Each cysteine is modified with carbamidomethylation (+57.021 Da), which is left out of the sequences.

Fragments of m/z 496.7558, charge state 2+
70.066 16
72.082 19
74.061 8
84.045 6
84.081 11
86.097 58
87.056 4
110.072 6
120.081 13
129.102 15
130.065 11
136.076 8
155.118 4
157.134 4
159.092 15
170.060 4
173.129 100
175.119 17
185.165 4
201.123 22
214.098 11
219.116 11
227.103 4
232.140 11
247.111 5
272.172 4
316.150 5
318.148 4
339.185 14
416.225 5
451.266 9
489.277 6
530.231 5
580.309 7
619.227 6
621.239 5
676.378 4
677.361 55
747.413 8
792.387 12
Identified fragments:
ion	m/z
y1	175.119
y3	451.266
y4	580.309
y5	677.361
y5++	339.185
y6	792.387
b2	201.123
b3	316.150
a2	173.129
int(PE)	227.103
immonium P	70.066
immonium E-H2O	84.045
immonium L/I	86.097
immonium Y	136.076
Interpretation: SIDPELYR, 0.99
Precursor mass error: -0.4 ppm
Backbone bonds with an ion: 5 of 7
Measured neutral mass: 991.497 Da

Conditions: In terms of species, the sample is from Moorella thermoacetica ATCC 39073. The sample: strain: ATCC 39073; material: spores; treatment: sporulation at 55 °C; medium: meat liver agar; extract: total spore protein extract. Digest: trypsin. Fragmentation by HCD; spectra measured on Exactive Plus.